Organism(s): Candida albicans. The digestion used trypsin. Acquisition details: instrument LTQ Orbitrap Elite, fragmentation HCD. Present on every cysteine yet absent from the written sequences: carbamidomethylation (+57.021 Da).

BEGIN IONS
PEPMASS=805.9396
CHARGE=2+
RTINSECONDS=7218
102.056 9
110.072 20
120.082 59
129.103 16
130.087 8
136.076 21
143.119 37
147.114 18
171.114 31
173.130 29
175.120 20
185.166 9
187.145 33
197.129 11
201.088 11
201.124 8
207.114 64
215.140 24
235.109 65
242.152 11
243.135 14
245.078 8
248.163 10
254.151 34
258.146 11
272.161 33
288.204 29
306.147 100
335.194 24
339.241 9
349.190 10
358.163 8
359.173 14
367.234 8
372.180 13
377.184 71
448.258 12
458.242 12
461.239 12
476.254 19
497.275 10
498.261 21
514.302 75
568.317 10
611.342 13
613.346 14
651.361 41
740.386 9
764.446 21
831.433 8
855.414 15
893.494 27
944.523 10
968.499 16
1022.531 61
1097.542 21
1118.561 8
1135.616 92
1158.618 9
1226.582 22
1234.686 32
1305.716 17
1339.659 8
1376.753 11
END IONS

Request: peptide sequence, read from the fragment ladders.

Converting the precursor at m/z 805.9396 (2+) to neutral mass gives 1609.865 Da.

y ions, from the C-terminus, starting at water plus a proton (19.018):
y1 175.120: +156.102 = R
y2 288.204: +113.084 = L/I
y4 514.302: +226.098 = a gap that may be E + P (this step gives no order)
y5 651.361: +137.059 = H
y6 764.446: +113.085 = L/I
y7 893.494: +129.048 = E
y8 1022.531: +129.037 = E
y9 1135.616: +113.085 = L/I
y10 1234.686: +99.070 = V
y11 1305.716: +71.030 = A
y12 1376.753: +71.037 = A
From the final y ion to the full peptide (MH+): 234.12 = a gap that may be A + Y, or F + S, or H + P (this step gives no order)

b series from the N-terminal end, starting value H+ (1.007):
b2 235.109: +234.102 = a gap that may be A + Y, or F + S, or H + P (this step gives no order)
b3 306.147: +71.038 = A
b4 377.184: +71.037 = A
b5 476.254: +99.070 = V

Result: <234.102>AAVLEELH<226.098>LR, incomplete where a mass is shown. L stands for leucine or isoleucine, which have the same mass.

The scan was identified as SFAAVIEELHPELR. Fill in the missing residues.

- SF: calculated 234.100, observed 234.102
- PE: calculated 226.095, observed 226.098
Peptide mass: 1609.846 Da (calculated).

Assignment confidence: 0.90
Fragment assignments: 102.056 -> imm(E), 110.072 -> imm(H), 120.082 -> imm(F), 143.119 -> internal AV-CO, 171.114 -> internal AV, 175.120 -> y1, 207.114 -> a2, 215.140 -> internal IE-CO, 235.109 -> b2, 242.152 -> internal AAV, 243.135 -> internal IE, 288.204 -> y2, 306.147 -> b3, 349.190 -> a4, 359.173 -> b4-H2O, 372.180 -> internal IEE, 377.184 -> b4, 448.258 -> a5, 458.242 -> b5-H2O, 476.254 -> b5, 497.275 -> y4-NH3, 514.302 -> y4, 568.317 -> y9²⁺, 651.361 -> y5, 764.446 -> y6, 893.494 -> y7, 1022.531 -> y8, 1135.616 -> y9, 1234.686 -> y10, 1305.716 -> y11, 1376.753 -> y12